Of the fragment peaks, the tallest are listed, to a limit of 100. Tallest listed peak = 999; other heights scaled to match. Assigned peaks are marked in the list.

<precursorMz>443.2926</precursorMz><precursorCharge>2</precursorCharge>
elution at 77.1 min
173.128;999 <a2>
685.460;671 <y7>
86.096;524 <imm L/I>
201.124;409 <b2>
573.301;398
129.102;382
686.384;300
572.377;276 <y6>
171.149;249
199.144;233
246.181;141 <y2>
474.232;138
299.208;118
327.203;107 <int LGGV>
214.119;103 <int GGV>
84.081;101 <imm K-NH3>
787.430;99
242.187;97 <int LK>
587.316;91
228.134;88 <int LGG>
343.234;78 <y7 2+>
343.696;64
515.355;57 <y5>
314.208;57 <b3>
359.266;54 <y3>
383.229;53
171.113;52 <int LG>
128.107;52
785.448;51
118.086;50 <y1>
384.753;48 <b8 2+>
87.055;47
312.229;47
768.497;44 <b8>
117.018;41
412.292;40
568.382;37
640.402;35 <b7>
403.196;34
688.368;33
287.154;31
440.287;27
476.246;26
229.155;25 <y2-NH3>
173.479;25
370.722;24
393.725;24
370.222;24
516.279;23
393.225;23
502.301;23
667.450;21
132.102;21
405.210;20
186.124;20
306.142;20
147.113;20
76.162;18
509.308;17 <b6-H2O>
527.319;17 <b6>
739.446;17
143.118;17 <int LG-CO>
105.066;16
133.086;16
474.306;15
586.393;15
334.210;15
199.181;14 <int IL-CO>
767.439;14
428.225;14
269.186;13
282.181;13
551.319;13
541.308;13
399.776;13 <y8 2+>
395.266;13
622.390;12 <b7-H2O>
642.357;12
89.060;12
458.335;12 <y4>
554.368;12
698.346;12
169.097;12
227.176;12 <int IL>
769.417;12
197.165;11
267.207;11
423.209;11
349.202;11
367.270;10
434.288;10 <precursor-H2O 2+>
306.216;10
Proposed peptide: SILGGVLKV
Reliability: 99%
PTMs: none
Precursor mass error: +1.3 ppm
Backbone bonds with an ion: 8 of 8
From protein: Dedicator of cytokinesis protein 7 (DOCK7, Q96N67)
Position in protein: 1502-1510
Protein's organism: Homo sapiens
Residues the ladder does not order: none

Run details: The sample was sourced from Homo sapiens. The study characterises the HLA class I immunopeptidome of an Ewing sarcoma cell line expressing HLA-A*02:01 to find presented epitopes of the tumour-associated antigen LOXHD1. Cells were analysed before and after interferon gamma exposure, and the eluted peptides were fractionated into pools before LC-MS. Conditions of this sample: run type: fraction series; strain: SK-N-MC expressing HLA-A*02:01; material: cells; health: Ewing sarcoma; treatment: interferon gamma; dose: 100 IU/mL; time: 24 h; extract: HLA class I peptides (bb7.2 immunoprecipitation); fraction: 9. No enzymatic digestion preceded the measurement of these peptides. Mass spectrometer Orbitrap Fusion, fragmentation HCD.